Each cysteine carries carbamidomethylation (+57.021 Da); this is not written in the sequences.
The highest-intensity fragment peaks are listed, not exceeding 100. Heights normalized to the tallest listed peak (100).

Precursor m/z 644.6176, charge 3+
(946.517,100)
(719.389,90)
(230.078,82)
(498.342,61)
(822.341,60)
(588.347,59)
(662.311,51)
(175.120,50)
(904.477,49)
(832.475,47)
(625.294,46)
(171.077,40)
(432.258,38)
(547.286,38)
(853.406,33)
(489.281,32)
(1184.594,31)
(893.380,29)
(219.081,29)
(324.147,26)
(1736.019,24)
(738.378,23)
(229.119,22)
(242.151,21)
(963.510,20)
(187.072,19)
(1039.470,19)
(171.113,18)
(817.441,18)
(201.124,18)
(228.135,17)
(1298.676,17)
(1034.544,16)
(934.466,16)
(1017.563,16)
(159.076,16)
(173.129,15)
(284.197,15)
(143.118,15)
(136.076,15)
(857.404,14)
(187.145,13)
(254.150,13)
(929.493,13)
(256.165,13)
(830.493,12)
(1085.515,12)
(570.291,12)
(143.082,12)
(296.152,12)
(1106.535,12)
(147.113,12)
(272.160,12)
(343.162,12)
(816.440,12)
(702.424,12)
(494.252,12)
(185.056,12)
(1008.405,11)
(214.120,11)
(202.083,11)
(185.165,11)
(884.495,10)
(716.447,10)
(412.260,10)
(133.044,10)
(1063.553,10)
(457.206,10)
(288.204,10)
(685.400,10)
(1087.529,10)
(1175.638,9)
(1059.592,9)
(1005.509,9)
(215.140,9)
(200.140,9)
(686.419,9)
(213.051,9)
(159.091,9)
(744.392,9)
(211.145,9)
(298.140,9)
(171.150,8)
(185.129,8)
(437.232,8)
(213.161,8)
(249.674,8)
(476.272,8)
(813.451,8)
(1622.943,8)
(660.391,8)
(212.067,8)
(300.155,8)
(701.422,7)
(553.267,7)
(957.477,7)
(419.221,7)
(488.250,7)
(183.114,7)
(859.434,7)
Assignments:
175.120	y1 +R
432.258	y4 +GTV
547.286	y5 +D
662.311	y6 +D
822.341	y7 +C
893.380	y8 +A
1008.405	y9 +D
324.147	b2 +HW
437.232	b3 +L
494.252	b4 +G
625.294	b5 +M
738.378	b6 +L
853.406	b7 +D
1039.470	b9 +AD
419.221	b3-H2O
296.152	a2
300.155	int LDA
133.044	C(cam) immonium
159.091	W immonium
Proposed sequence: HWLGMLDADACDDGTVR
Confidence: almost certain
Chemical formula: C80H122N24O28S2
Calculated monoisotopic mass: 1930.8302 Da
Share of listed intensity explained: 25%
Bonds covered: 13 of 16
Organism: Streptomyces rimosus
Measured neutral mass: 1930.831 Da

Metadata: Species sampled: Streptomyces rimosus subsp. rimosus. Recorded for this sample: material: cells. Cleavage enzyme: trypsin. For these measurements the instrument was Q Exactive HF. Multiply charged fragments may be listed at their singly charged m/z, since the data were charge-deconvoluted.